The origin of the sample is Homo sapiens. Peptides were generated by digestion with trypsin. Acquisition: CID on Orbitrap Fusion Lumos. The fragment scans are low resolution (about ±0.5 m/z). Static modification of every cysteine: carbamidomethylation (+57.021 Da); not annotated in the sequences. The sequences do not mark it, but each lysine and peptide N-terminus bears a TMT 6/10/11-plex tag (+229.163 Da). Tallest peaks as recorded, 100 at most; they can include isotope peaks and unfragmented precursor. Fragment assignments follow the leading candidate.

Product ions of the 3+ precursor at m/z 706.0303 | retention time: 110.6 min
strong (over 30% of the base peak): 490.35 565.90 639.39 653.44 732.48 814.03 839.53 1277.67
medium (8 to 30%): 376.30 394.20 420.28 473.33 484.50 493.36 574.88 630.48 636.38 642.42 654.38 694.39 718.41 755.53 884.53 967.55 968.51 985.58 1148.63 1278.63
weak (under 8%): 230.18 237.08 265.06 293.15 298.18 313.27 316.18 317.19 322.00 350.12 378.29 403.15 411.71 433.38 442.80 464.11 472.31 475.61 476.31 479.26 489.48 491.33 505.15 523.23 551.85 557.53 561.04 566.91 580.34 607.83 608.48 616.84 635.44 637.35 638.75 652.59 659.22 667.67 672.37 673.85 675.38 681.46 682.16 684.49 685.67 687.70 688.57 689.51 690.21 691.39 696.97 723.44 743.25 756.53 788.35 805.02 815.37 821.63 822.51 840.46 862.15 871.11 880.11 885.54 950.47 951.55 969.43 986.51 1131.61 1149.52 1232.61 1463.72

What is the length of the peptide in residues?
The peptide has 13 residues.

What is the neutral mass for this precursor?
First m/z − 1.00728, then × 3: 2115.069 Da.

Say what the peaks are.
ion	m/z
y1	376.30
y4++	420.28
b6++	442.80
y2-H2O	472.31
y2-NH3	473.33
b7-H2O++	484.50
y2	490.35
y2 isotope	491.33
b7++	493.36
b8-H2O++	565.90
b8++	574.88
y7++	616.84
b9-H2O++	630.48
y3-H2O	635.44
y3-NH3	636.38
y3-NH3 isotope	637.35
b9++	639.39
b4	642.42
y3	653.44
y3 isotope	654.38
y8++	681.46
b10-H2O++	723.44
b10++	732.48
b5	755.53
b5 isotope	756.53
b11++	814.03
y4-NH3	822.51
y4	839.53
y4 isotope	840.46
b12++	871.11
b6	884.53
b6 isotope	885.54
y5-NH3	951.55
b7-H2O	967.55
y5	968.51
y5 isotope	969.43
b7	985.58
b7 isotope	986.51
y6	1131.61
b8	1148.63
b8 isotope	1149.52
y7	1232.61
b9	1277.67
b9 isotope	1278.63
b10	1463.72

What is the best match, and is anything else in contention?
SPNNLETYEWYNK (99%)

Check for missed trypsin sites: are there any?
None.

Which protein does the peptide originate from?
Tyrosine-protein kinase ITK/TSK (ITK, Q08881), residues 230 to 242.

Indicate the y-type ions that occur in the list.
y1, y2, y3, y4, y5, y6, y7 and y8.

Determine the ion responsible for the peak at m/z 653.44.
The ion y3 gives the peak at m/z 653.44; it corresponds to the last 3 residues (YNK), charge 1+.